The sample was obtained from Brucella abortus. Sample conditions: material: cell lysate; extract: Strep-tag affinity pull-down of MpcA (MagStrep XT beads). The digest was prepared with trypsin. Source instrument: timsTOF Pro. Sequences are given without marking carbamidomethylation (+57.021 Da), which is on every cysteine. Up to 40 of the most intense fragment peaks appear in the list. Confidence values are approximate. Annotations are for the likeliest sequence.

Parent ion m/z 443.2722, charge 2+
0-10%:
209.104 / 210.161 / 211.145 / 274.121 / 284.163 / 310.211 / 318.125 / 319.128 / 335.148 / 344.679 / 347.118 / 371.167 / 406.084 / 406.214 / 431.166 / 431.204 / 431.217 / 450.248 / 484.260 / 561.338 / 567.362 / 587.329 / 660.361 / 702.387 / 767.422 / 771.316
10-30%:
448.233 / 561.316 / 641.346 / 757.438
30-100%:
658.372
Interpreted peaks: 335.148 y2; 448.233 y3; 561.316 y4; 658.372 y5; 757.438 y6; 318.125 y2-NH3; 431.204 y3-NH3; 641.346 y5-NH3; 210.161 b2-H2O; 211.145 b2-NH3; 274.121 int(IC); 310.211 int(VPL); 484.260 int(PLIC)
Match: KVPLICR, 99%
Formula: C39H72N12O9S | Theoretical neutral mass: 884.5266 Da | Share of listed intensity explained: 85% | Protein: Aconitate hydratase (acnA, Q57FS8) | Residues: 864-870 | Organism: Brucella abortus | Measured neutral mass: 884.530 Da